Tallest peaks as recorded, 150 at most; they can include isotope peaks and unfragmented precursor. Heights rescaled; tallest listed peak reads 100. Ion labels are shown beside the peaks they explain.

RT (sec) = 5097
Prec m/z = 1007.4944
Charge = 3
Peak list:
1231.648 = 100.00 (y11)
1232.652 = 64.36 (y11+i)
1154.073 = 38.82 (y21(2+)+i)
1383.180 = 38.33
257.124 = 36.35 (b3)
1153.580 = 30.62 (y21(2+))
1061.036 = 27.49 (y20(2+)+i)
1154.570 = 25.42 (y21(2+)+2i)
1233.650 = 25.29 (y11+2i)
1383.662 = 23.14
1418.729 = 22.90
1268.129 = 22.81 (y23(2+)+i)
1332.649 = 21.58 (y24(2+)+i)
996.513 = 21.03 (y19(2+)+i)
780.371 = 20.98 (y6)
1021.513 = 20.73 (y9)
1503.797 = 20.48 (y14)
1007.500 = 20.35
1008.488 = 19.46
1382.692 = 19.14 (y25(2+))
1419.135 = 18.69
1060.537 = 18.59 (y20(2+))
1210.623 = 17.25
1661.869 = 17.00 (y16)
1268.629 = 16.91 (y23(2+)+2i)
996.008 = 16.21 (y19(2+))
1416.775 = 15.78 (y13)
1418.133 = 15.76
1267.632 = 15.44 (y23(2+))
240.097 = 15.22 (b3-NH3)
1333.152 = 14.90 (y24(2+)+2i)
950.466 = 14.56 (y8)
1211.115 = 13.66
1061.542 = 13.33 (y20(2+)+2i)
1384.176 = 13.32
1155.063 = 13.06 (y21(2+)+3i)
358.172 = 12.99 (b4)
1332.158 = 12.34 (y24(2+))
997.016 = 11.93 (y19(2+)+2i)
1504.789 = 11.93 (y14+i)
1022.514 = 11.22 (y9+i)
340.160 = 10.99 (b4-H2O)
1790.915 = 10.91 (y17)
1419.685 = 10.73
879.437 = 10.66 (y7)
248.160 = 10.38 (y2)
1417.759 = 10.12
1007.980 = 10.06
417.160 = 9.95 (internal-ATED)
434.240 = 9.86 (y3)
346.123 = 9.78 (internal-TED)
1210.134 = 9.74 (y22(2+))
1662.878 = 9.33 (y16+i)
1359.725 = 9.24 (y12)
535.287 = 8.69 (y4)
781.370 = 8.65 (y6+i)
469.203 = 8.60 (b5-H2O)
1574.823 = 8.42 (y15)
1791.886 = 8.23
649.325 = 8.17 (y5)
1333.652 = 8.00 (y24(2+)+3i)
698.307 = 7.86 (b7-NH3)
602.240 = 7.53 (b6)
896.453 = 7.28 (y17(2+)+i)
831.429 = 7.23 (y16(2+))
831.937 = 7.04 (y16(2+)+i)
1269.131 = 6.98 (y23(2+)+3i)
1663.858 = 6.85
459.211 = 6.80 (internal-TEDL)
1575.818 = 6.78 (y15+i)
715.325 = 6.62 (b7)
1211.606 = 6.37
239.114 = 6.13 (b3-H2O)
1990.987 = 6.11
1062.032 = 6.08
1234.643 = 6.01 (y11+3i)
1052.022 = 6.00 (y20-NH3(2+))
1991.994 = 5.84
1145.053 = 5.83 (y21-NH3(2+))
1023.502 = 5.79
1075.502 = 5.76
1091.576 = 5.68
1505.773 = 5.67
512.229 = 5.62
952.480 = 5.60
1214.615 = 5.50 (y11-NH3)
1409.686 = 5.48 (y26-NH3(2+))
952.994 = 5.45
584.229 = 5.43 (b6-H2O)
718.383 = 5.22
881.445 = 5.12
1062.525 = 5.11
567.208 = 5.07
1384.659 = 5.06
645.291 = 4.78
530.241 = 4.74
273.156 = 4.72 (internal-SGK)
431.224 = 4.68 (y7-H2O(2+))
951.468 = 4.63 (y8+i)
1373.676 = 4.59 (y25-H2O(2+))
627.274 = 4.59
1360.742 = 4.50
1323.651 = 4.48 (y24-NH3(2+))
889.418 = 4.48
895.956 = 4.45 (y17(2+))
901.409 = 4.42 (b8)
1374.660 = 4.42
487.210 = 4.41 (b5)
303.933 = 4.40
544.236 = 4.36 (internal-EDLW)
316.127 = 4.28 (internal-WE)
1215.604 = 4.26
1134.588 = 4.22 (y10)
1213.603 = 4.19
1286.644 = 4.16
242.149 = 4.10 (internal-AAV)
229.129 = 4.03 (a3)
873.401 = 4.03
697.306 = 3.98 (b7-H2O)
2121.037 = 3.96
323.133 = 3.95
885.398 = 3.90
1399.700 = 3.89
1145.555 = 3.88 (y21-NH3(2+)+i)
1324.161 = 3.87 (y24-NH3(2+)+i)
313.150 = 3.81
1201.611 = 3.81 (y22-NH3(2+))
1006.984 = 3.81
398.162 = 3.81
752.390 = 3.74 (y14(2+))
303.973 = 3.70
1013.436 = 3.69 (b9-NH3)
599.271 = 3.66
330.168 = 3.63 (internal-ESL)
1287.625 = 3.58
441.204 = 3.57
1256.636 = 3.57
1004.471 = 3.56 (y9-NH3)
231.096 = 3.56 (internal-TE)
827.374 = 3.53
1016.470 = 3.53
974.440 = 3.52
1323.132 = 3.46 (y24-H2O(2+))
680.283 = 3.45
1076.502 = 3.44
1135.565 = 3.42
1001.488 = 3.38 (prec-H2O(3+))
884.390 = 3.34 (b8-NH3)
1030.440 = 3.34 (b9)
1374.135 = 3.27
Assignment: NAATEDLWESLESASGKPIAAVMNTWTK (very high)
Precursor mass error: +0.6 ppm
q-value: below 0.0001
Source protein: Puromycin-sensitive aminopeptidase (Npepps, Q11011)
Observed mass: 3019.461 Da
Order not fixed by the main ion series: N1-A3, S10-L11, T27-K28

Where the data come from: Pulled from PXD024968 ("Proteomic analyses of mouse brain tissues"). Origin (species): Mus musculus. Proteins were proteolysed with trypsin. Acquired on Q Exactive HF with HCD.